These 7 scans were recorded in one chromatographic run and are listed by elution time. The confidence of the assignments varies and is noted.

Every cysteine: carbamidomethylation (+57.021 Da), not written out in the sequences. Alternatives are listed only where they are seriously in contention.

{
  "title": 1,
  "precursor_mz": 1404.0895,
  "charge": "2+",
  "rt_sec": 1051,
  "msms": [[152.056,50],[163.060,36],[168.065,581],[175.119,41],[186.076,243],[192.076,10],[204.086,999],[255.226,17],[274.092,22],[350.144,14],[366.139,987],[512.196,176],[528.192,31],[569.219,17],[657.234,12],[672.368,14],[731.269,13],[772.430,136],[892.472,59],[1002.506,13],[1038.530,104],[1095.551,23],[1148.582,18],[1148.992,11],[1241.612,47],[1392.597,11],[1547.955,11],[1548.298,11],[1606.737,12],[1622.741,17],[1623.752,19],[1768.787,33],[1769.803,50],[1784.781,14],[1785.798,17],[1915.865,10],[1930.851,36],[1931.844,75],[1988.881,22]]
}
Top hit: not identified

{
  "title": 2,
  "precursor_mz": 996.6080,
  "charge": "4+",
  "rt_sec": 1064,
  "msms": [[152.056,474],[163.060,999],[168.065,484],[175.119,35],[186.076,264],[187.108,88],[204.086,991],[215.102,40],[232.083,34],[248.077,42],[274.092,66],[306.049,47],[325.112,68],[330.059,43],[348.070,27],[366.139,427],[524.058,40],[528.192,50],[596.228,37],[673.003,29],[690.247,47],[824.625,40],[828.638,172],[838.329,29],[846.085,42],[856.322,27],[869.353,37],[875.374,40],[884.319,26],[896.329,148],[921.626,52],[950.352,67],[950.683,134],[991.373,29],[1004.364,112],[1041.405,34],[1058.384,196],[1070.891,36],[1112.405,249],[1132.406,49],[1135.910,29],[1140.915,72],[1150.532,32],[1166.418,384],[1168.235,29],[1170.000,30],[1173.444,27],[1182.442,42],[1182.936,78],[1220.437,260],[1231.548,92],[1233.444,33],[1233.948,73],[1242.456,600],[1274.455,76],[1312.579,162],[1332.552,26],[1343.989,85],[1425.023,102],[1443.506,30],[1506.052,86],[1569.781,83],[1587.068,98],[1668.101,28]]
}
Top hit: DVECGEGHFCHDN[+1702.5813]QTCCR, probability 90%
Precursor mass error: +0.4 ppm
Annotation: oxonium HexNAc = 204.086, Y1^2 = 1242.456, oxonium HexNAc-2H2O = 168.065, oxonium HexHexNAc = 366.139, oxonium HexNAc-H2O = 186.076, Y5^3 = 1058.384, Y1^3 = 828.638, Y2^3 = 896.329, Y3^3 iso1 = 950.683, Y4^3 = 1004.364, Y3^2 = 1425.023, Y5^2 = 1587.068, a2 = 187.108, Y4^2 = 1506.052, Y2^2 = 1343.989, Y0^2 = 1140.915, Y3^3 = 950.352, oxonium Hex2HexNAc = 528.192, b2 = 215.102, y4 = 596.228, y1 = 175.119, b12 = 1443.506, y6 = 838.329, a8 = 856.322, b8 = 884.319

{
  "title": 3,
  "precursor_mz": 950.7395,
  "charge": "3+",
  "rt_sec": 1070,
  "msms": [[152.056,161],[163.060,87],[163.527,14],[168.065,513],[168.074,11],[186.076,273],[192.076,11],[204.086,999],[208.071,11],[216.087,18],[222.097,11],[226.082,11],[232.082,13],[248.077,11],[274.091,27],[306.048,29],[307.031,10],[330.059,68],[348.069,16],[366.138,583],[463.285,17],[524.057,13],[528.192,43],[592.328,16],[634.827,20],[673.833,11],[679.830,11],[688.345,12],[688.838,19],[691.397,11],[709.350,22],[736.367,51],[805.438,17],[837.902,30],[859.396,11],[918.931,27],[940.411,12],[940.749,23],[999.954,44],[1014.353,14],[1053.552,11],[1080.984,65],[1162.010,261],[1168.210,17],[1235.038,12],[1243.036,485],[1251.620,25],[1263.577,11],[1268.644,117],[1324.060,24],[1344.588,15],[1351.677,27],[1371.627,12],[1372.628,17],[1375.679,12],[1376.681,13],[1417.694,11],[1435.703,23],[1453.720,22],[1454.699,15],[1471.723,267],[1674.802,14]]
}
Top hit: N[+1581.5551]TTFNVESTKK, probability 90%
Precursor mass error: +0.3 ppm
Annotation: oxonium HexNAc = 204.086, oxonium HexHexNAc = 366.138, oxonium HexNAc-2H2O = 168.065, oxonium HexNAc-H2O = 186.076, Y1 = 1471.723, Y0 = 1268.644, Y5^2 = 1080.984, Y1^2 = 736.367, Y4^2 = 999.954, oxonium Hex2HexNAc = 528.192, Y2^2 = 837.902, Y3^2 = 918.931, Y0^2 = 634.827, y7 = 805.438, y4 = 463.285, y5 = 592.328, Y2 = 1674.802, y9 = 1053.552, y6 = 691.397

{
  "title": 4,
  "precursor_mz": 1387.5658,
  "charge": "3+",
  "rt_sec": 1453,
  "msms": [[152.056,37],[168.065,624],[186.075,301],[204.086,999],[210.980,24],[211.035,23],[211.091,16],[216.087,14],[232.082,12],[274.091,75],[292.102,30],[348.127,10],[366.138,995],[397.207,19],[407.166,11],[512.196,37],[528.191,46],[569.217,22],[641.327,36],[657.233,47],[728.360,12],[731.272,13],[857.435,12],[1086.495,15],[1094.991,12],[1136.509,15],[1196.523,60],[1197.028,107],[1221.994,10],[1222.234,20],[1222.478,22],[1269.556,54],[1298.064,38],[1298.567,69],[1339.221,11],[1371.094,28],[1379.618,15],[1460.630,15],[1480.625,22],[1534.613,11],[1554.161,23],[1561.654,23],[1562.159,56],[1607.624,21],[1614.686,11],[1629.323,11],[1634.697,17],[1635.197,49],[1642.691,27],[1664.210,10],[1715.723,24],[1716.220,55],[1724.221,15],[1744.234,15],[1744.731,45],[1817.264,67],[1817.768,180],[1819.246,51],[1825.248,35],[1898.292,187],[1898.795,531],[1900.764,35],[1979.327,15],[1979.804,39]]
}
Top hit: LRNPCTSEQNCTSPFSYK with an N-glycan of about 1972 Da, composition not settled, probability 90%
Annotation: oxonium HexNAc = 204.086, oxonium HexHexNAc = 366.138, oxonium HexNAc-2H2O = 168.065, oxonium HexNAc-H2O = 186.075, Y1^2 iso1 = 1197.028, Y2^2 iso1 = 1298.567, Y1^2 = 1196.523, Y1+Fuc^2 = 1269.556, oxonium Hex2HexNAc = 528.191, Y2^2 = 1298.064, oxonium HexHexNAcFuc = 512.196, b5 = 641.327, Y2+Fuc^2 = 1371.094, y3 = 397.207, b9 = 1086.495, y6 = 728.360, Y0^2 = 1094.991

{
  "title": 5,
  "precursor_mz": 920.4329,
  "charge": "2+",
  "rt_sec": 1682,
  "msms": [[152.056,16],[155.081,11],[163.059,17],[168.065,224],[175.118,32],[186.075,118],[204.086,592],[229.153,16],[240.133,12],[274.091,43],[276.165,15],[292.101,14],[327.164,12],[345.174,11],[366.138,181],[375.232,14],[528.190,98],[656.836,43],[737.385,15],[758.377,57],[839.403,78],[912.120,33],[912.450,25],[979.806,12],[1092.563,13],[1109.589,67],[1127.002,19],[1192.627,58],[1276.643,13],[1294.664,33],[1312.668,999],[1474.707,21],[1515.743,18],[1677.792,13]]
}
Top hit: GSLSYLNVTR with an N-glycan of about 730 Da, composition not settled, probability 90%
Annotation: Y1 = 1312.668, oxonium HexNAc = 204.086, oxonium HexNAc-2H2O = 168.065, oxonium HexHexNAc = 366.138, oxonium HexNAc-H2O = 186.075, oxonium Hex2HexNAc = 528.190, Y3^2 = 839.403, Y0 = 1109.589, Y2^2 = 758.377, Y1^2 = 656.836, y1 = 175.118, Y2 = 1515.743, y2 = 276.165, y3 = 375.232, Y3 = 1677.792, b3-H2O = 240.133, b4-H2O = 327.164, b4 = 345.174

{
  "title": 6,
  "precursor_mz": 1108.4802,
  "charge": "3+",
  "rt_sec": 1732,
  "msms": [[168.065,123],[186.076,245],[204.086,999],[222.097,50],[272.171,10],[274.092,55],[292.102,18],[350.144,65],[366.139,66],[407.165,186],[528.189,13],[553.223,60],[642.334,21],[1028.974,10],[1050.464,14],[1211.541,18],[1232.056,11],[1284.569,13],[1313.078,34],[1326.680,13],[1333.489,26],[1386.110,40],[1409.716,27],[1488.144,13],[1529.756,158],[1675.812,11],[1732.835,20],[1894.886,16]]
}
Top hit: LENITNPWSPR, glycosylated (about 1997 Da of glycan, composition uncertain), probability 90%
Annotation: oxonium HexNAc = 204.086, oxonium HexNAc-H2O = 186.076, Y1 = 1529.756, oxonium HexNAc-2H2O = 168.065, oxonium HexHexNAc = 366.139, y5 = 642.334, Y2 = 1732.835, Y3 = 1894.886, Y0 = 1326.680, oxonium Hex2HexNAc = 528.189, Y1+Fuc = 1675.812, Y4^2 = 1028.974, y2 = 272.171

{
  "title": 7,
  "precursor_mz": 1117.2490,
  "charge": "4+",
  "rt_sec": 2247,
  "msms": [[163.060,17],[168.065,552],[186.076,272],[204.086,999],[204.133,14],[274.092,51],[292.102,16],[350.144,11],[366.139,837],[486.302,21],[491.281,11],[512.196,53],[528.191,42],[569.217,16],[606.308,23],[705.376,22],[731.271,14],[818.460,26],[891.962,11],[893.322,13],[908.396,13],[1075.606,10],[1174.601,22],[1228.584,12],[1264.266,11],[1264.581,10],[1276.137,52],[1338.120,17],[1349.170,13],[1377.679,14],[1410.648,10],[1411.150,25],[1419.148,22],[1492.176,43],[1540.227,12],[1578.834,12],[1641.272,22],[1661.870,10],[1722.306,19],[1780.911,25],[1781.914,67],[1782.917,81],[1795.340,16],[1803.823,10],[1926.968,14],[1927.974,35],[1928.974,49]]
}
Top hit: GLTLQNSQWMNGTVIVDSTVGK with an N-glycan of about 2118 Da, composition not settled, probability 90%
Annotation: oxonium HexNAc = 204.086, oxonium HexHexNAc = 366.139, oxonium HexNAc-2H2O = 168.065, oxonium HexNAc-H2O = 186.076, oxonium HexHexNAcFuc = 512.196, Y1^2 = 1276.137, oxonium Hex2HexNAc = 528.191, y8 = 818.460, y6 = 606.308, y7 = 705.376, Y0^2 = 1174.601, Y2^2 = 1377.679, y2 = 204.133, Y1+Fuc^2 = 1349.170, y5 = 491.281, y11 = 1075.606

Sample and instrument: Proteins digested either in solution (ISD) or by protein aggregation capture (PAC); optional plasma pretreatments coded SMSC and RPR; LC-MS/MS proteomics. Peptides were generated by digestion with trypsin. Precursor fragmentation: HCD.